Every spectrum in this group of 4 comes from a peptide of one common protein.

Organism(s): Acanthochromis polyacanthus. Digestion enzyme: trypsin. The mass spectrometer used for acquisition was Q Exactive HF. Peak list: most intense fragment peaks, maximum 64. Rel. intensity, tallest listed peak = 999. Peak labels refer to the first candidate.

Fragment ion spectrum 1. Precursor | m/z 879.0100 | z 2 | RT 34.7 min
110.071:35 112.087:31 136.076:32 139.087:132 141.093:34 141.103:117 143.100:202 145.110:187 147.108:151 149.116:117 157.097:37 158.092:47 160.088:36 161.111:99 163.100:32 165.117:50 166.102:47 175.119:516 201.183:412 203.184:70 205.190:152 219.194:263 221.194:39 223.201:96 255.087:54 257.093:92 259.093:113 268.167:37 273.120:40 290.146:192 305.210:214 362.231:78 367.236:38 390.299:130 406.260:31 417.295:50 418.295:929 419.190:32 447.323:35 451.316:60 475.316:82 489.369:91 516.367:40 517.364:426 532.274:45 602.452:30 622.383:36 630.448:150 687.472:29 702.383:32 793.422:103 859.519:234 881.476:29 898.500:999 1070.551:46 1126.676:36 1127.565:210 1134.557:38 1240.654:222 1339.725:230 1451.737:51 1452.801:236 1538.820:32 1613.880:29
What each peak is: y1 175.12, y2 290.15, y3 419.19, y4 532.27, y6 702.38, y8 898.50, y10 1070.55, y11 1127.57, y12 1240.65, y13 1339.73, b1 418.30, b2 517.36, b3 630.45, b4 687.47, b6 859.52, b9 1126.68, y1-NH3 158.09, y2-NH3 273.12, y8-NH3 881.48, a1 390.30, a2 489.37, a3 602.45, int PVA 268.17, int PVAV 367.24, R-NH3 immonium 112.09
Call: [iTRAQ8plex]-LVLGGDPVAVIEDR - 99%

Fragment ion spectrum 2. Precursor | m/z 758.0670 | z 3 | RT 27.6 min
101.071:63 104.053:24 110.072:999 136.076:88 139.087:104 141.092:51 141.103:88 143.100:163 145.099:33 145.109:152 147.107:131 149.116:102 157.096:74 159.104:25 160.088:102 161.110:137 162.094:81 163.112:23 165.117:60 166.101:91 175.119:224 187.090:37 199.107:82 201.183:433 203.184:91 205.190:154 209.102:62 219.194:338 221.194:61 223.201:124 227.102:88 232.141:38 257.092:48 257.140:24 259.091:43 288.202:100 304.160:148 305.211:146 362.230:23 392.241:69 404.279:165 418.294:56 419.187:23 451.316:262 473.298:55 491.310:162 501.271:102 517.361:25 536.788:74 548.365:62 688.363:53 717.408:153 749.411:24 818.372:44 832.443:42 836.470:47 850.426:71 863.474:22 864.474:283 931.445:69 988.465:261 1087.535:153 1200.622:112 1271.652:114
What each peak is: y1 175.12, y2 288.20, y6 688.36, y8 931.45, y9 988.47, y10 1087.54, y11 1200.62, y12 1271.65, b1 392.24, b2 491.31, b4 717.41, b5 864.47, b6^2 501.27, b7^2 536.79, b2-H2O 473.30, int VG 157.10, int PE-CO 199.11, int HA 209.10, int PE 227.10, int EE 259.09, H immonium 110.07, cleaved tag 305.21
Call: [iTRAQ8plex]-SVPEFHALVGNEAAEELR - 99%

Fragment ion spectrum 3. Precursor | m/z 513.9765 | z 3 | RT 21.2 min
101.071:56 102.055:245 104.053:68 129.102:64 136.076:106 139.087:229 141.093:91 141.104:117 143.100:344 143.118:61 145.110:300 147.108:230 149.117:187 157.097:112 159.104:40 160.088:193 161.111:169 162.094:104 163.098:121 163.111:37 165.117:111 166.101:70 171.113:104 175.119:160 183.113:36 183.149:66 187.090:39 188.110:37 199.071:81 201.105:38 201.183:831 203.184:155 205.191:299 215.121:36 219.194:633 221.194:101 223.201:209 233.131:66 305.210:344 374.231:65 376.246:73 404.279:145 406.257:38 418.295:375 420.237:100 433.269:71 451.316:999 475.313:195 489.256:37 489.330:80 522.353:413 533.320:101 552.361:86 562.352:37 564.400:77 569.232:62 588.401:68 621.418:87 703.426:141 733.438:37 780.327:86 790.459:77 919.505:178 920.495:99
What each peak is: y1 451.32, y2 522.35, y3 621.42, b1 418.30, b2 475.31, b3 588.40, b4 703.43, b5 790.46, b6 919.51, y4-NH3 733.44, E immonium 102.06, cleaved tag 305.21
Call: [iTRAQ8plex]-IGLDSEVAK[iTRAQ8plex] - 99%

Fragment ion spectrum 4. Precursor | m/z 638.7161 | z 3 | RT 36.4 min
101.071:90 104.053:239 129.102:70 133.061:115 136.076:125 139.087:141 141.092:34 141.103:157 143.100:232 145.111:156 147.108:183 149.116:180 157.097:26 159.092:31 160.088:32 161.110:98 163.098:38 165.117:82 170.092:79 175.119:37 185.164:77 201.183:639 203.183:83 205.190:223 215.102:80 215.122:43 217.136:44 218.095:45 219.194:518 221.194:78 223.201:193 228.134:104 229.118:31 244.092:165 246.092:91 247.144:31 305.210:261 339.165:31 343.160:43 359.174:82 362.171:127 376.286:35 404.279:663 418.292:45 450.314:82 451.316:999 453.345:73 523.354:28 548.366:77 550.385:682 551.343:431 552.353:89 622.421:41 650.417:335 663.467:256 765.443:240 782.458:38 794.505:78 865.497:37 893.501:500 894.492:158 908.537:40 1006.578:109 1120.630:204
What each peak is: y1 451.32, y2 550.39, y3 663.47, y4 794.51, y5 908.54, b1 404.28, b2 551.34, b3 650.42, b4 765.44, b5 893.50, b6 1006.58, b7 1120.63, a1 376.29, a2 523.35, a3 622.42, int VD 215.10, int NM-CO 218.10, int LN 228.13, int DQ 244.09, int NM 246.09, int FV 247.14, int VDQ 343.16, int LNM 359.17, int FVD 362.17, Q immonium 101.07, M immonium 104.05, cleaved tag 305.21
Call: [iTRAQ8plex]-VFVDQLNMLVK[iTRAQ8plex] - 99%

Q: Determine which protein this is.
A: Mannose-6-phosphate isomerase (A0A3Q1H414).

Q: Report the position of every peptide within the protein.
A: IGLDSEVAK (21-29), LVLGGDPVAVIEDR (30-43), SVPEFHALVGNEAAEELR (163-180), VFVDQLNMLVK (207-217).

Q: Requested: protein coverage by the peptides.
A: Coverage 12% (52/422 residues).